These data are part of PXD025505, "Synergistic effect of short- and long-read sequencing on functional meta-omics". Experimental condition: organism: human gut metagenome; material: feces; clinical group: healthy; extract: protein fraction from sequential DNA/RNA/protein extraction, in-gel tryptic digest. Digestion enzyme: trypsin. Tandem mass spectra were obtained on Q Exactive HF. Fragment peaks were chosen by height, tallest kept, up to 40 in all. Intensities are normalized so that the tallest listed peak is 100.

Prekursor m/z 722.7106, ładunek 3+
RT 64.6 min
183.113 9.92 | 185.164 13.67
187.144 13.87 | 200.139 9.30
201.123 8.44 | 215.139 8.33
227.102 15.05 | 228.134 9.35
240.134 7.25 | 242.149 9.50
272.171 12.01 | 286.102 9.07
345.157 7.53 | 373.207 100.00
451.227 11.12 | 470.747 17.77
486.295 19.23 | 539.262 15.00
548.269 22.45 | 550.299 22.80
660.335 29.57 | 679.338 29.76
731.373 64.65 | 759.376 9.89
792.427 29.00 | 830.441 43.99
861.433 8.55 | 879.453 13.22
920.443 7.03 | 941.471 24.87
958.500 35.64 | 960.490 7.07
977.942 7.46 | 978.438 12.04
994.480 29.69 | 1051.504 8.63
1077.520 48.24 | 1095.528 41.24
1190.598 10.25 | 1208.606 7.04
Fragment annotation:
y3 +PEK	373.207
y4 +L	486.295
y5 +C(pam)	660.335
y6 +A	731.373
y7 +V	830.441
y8 +Q	958.500
b4	451.227
b5 +V	550.299
b6 +E	679.338
b7 +L	792.427
b8 +S	879.453
b9 +D	994.480
b10 +T	1095.528
b10++	548.269
b11 +I	1208.606
y8-NH3	941.471
y8-H2O++	470.747
b10-H2O	1077.520
b10-H2O++	539.262
b11-H2O	1190.598
internal LS-H2O	183.113
internal TI-CO	187.144
internal QV-CO	200.139
internal LS	201.123
internal TI	215.139
internal PE	227.102
internal QV	228.134
internal IQ	242.149
internal VAC(pam)	345.157
Leading candidate: LAEHVELSDTIQVAC(pam)LPEK (confidence 75%) / something else (confidence 25%)
Observed mass: 2165.110 Da